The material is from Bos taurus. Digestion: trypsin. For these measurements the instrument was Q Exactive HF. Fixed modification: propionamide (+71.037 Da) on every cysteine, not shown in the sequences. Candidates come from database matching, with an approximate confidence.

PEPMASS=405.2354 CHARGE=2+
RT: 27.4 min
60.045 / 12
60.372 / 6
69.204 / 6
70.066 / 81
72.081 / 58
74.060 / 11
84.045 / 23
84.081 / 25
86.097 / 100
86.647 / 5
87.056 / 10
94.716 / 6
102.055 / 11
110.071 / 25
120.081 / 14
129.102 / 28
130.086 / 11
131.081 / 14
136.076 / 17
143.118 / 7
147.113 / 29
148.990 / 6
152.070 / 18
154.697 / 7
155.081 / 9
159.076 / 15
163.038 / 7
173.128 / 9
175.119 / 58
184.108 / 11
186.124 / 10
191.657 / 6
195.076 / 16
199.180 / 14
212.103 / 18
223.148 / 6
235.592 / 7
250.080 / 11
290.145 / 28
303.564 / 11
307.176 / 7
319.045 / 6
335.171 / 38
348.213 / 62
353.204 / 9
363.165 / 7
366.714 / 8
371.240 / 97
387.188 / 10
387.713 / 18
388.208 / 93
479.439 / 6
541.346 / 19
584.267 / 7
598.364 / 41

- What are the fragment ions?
  175.119,y1
371.240,y3
541.346,y5
598.364,y6
348.213,y7 2+
212.103,b2
195.076,b2-NH3
87.056,a1
184.108,a2
155.081,PG internal
70.066,Imm-P
72.081,Imm-V
86.097,Imm-L/I

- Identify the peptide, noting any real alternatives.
  NPGGLPVR
ID confidence: 98%

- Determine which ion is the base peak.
  m/z 86.097 is identified as Imm-L/I, representing the immonium ion of leucine or isoleucine.

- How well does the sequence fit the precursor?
  The m/z should be 405.2350 in theory, so the error is +0.9 ppm.